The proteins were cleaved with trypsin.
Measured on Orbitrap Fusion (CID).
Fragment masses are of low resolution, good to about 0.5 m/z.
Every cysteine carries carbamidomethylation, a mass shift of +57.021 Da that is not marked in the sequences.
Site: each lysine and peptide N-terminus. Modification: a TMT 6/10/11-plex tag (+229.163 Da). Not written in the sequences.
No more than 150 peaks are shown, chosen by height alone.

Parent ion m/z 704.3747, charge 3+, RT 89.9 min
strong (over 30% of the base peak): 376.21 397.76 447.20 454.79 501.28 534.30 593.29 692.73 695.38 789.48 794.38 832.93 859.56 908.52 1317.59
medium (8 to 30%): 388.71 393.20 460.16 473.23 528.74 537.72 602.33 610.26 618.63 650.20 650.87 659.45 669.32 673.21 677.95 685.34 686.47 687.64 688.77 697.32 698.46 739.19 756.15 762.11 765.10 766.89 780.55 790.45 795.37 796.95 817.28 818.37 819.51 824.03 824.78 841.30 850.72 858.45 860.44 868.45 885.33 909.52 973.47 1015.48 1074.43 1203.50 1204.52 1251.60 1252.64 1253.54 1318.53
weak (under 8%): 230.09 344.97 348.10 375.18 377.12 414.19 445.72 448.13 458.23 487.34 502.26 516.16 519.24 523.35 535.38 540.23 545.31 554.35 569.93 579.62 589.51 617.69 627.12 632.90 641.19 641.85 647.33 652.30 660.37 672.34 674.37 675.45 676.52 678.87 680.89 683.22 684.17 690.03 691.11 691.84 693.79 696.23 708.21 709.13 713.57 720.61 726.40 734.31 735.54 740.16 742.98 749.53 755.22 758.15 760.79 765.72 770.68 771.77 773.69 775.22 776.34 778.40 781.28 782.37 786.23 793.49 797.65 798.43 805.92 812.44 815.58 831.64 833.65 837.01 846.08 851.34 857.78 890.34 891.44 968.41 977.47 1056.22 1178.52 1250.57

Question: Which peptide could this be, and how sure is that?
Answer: ALSPPYDTENPYSAK
Chance of being right: 0.99

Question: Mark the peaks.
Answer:
m/z 376.21: y(1)
m/z 377.12: y(1) M+1
m/z 397.76: y(5)^2+
m/z 414.19: b(2)
m/z 447.20: y(2)
m/z 448.13: y(2) M+1
m/z 454.79: y(6)^2+
m/z 473.23: a(3)
m/z 501.28: b(3)
m/z 502.26: b(3) M+1
m/z 519.24: y(7)^2+
m/z 528.74: b(8)-H2O^2+
m/z 534.30: y(3)
m/z 535.38: y(3) M+1
m/z 537.72: b(8)^2+
m/z 593.29: b(9)-H2O^2+
m/z 602.33: b(9)^2+
m/z 659.45: b(10)^2+
m/z 695.38: b(5)
m/z 696.23: b(5) M+1
m/z 697.32: y(4)
m/z 698.46: prec-H2O^3+
m/z 780.55: b(12)-H2O^2+
m/z 789.48: b(12)^2+
m/z 794.38: y(5)
m/z 795.37: y(5) M+1
m/z 796.95: y(12)-H2O^2+
m/z 805.92: y(12)^2+
m/z 824.03: b(13)-H2O^2+
m/z 832.93: b(13)^2+
m/z 858.45: b(6)
m/z 859.56: b(14)-H2O^2+
m/z 868.45: b(14)^2+
m/z 891.44: y(6)-NH3
m/z 908.52: y(6)
m/z 909.52: y(6) M+1
m/z 973.47: b(7)
m/z 1074.43: b(8)
m/z 1203.50: b(9)
m/z 1204.52: b(9) M+1
m/z 1253.54: y(9)
m/z 1317.59: b(10)
m/z 1318.53: b(10) M+1

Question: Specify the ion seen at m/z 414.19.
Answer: The ion b(2) gives the peak at m/z 414.19; it corresponds to the first 2 residues (AL), charge 1+.